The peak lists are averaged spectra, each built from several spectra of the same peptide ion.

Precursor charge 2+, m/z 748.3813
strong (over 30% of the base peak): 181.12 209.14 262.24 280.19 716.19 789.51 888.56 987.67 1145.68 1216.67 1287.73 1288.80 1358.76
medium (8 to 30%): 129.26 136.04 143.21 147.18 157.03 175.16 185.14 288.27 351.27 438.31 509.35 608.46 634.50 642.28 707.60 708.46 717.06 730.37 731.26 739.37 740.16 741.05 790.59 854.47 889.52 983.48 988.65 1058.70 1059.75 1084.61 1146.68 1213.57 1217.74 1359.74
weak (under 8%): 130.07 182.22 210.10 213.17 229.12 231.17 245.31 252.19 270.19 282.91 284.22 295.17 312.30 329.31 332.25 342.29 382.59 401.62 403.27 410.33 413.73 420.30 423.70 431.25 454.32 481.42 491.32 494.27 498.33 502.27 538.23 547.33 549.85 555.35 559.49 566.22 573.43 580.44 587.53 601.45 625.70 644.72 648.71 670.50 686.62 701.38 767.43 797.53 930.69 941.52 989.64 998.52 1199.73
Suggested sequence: HAAASAVVFSGWHR - high
Modifications: none
Monoisotopic mass: 1494.7480 Da
Share of listed intensity explained: 61%
Backbone bonds with an ion: 13 of 13
Order not shown by the fragments: none
Annotation: 175.16 is y1; 312.30 is y2; 498.33 is y3; 555.35 is y4; 642.28 is y5; 789.51 is y6; 888.56 is y7; 987.67 is y8; 1058.70 is y9; 1145.68 is y10; 573.43 is y10++; 1216.67 is y11; 1287.73 is y12; 1358.76 is y13; 209.14 is b2; 280.19 is b3; 351.27 is b4; 438.31 is b5; 509.35 is b6; 608.46 is b7; 707.60 is b8; 854.47 is b9; 941.52 is b10; 998.52 is b11; 295.17 is y2-NH3; 1199.73 is y11-NH3; 262.24 is b3-H2O; 420.30 is b5-H2O; 491.32 is b6-H2O; 181.12 is a2; 252.19 is a3; 410.33 is a5; 580.44 is a7; 739.37 is precursor-H2O++; 708.46 is b8 isotope; 790.59 is y6 isotope; 889.52 is y7 isotope; 988.65 is y8 isotope; 1059.75 is y9 isotope; 1146.68 is y10 isotope; 1217.74 is y11 isotope; 1288.80 is y12 isotope; 1359.74 is y13 isotope

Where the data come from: Species: Zea mays. Tandem mass spectra were obtained by HCD. Fragments were measured at unit resolution, so match them within 0.5 m/z.